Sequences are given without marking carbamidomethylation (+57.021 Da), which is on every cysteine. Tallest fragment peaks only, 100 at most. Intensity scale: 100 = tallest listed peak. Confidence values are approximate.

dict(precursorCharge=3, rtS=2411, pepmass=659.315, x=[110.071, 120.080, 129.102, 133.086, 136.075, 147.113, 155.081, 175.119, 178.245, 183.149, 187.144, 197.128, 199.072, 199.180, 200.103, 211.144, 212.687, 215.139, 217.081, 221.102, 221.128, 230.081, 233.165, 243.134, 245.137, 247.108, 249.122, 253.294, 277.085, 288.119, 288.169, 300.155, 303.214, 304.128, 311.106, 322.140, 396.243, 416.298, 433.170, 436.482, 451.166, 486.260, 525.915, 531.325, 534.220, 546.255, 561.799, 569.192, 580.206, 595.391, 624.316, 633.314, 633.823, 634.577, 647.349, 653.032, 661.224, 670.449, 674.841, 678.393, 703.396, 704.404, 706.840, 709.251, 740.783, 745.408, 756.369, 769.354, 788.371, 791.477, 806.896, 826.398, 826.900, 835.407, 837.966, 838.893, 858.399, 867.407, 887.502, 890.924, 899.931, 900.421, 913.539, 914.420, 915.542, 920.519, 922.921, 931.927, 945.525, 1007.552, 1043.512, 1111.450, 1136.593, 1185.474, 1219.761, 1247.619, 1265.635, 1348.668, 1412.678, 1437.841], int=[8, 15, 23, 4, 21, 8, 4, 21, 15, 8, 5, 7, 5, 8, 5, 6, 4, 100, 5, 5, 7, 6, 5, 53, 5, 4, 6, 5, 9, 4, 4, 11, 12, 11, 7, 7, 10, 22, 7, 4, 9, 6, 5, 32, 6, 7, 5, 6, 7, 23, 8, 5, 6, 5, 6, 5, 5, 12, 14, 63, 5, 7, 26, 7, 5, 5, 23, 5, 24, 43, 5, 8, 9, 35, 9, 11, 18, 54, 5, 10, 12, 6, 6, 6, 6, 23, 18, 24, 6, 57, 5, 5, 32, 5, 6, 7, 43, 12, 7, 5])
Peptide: LEGTYM[+15.9949]EESELFDLKR - confident
PTMs: oxidation on M6
Calculated mass: 1974.9245 Da
Share of listed intensity explained: 70%
Cleavages seen: 15 of 15
Precursor neutral mass: 1974.923 Da
Fragment assignments: imm(F) (120.080) | imm(Y) (136.075) | y1 (175.119) | internal ES-H2O (199.072) | a2 (215.139) | internal ES (217.081) | b2 (243.134) | internal M[+15.9949]E (277.085) | internal EGT (288.119) | b3 (300.155) | y2 (303.214) | internal GTY-H2O (304.128) | internal YM[+15.9949] (311.106) | internal GTY (322.140) | y6++ (396.243) | y3 (416.298) | y4 (531.325) | b5-H2O (546.255) | internal YM[+15.9949]EE (569.192) | y10-H2O++ (624.316) | y11-CH4SO++ (674.841) | y5 (678.393) | y11++ (706.840) | y12-CH4SO++ (756.369) | y12++ (788.371) | y6 (791.477) | y13-CH4SO++ (806.896) | y14-CH4SO++ (835.407) | y13++ (838.893) | y14-H2O++ (858.399) | y14++ (867.407) | y15-CH4SO++ (899.931) | y7 (920.519) | y15-H2O++ (922.921) | y15++ (931.927) | y8 (1007.552) | y9 (1136.593) | y10-H2O (1247.619) | y10 (1265.635) | y11-CH4SO (1348.668) | y11 (1412.678)

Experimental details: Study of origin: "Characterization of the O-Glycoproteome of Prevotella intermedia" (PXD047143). The sample comes from Prevotella intermedia ATCC 25611 = DSM 20706. Experimental condition: strain: ATCC 25611. Protein digestion was performed with trypsin. The measurements were made on Orbitrap Fusion Lumos.